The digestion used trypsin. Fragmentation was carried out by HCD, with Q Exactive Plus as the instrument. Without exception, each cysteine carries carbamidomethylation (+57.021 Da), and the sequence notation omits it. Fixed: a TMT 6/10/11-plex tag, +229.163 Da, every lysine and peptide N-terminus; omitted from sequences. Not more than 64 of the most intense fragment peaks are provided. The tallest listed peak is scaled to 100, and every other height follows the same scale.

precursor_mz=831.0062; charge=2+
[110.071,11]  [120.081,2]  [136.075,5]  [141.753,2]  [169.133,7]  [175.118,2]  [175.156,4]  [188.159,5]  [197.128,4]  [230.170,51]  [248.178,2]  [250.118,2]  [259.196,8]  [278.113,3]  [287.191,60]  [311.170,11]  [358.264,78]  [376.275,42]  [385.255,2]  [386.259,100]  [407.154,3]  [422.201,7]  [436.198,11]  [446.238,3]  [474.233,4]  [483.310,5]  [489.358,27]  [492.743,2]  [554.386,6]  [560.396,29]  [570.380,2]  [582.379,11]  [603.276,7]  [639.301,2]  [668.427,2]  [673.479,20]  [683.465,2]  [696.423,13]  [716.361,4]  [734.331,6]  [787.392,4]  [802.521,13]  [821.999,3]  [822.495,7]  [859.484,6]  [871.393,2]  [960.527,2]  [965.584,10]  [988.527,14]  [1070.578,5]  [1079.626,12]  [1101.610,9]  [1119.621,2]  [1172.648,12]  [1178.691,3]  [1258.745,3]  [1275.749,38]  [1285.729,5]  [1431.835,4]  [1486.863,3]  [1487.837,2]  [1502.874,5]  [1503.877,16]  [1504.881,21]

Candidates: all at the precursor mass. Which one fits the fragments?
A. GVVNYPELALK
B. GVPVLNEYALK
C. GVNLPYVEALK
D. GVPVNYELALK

GVPVNYELALK, choice D.

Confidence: confident
Assigned peaks:
- imm. Y, 136.075
- int. VP-28, 169.133
- int. VP, 197.128
- cleaved tag, 230.170
- int. NY-28, 250.118
- a1, 259.196
- int. NY, 278.113
- b1, 287.191
- int. PVN, 311.170
- a2, 358.264
- y1, 376.275
- b2, 386.259
- int. NYE, 407.154
- int. PVNY, 474.233
- b3, 483.310
- y2, 489.358
- a4, 554.386
- y3, 560.396
- b4, 582.379
- int. PVNYE, 603.276
- a5, 668.427
- y4, 673.479
- b5, 696.423
- int. PVNYEL, 716.361
- y5, 802.521
- precursor-18^2+, 821.999
- precursor-17^2+, 822.495
- b6, 859.484
- a7, 960.527
- y6, 965.584
- b7, 988.527
- y7, 1079.626
- b8, 1101.610
- b9, 1172.648
- y8, 1178.691
- y9, 1275.749
- b10, 1285.729